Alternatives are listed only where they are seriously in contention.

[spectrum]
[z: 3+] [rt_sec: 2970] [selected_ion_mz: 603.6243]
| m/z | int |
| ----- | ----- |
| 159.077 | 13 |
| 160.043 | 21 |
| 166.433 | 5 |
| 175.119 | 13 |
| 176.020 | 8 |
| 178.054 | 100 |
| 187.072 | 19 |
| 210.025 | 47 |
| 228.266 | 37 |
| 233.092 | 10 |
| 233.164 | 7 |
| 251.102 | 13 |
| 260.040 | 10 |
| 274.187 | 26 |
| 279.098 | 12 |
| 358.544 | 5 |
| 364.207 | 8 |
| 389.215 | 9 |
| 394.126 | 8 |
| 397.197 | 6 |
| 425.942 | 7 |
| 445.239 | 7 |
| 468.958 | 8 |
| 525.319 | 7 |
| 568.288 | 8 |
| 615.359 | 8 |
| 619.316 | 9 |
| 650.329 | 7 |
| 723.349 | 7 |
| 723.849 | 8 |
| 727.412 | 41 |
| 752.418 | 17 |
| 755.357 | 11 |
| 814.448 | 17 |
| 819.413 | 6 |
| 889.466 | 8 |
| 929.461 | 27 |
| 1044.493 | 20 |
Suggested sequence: GELFYYM(ox)HHQIQAR (prob. 90%)
Mods: oxidation on M7 | Intensity explained: 16% | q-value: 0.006
Fragment ions:
| m/z | ion |
|---|---|
| 159.077 | a2 |
| 175.119 | y1 |
| 187.072 | b2 |
| 445.239 | y7^2 |
| 615.359 | y5 |
| 752.418 | y6 |
| 755.357 | y11^2 |
| 889.466 | y7 |
Likely also present: YDDSPQLDVR [z=2] - y2 274.187, b2 279.098, y3 389.215, b3 394.126, y6 727.412, y7 814.448, y9 1044.493

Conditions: organism=Temnothorax nylanderi. Enzyme: trypsin. Setup: Q Exactive HF, HCD.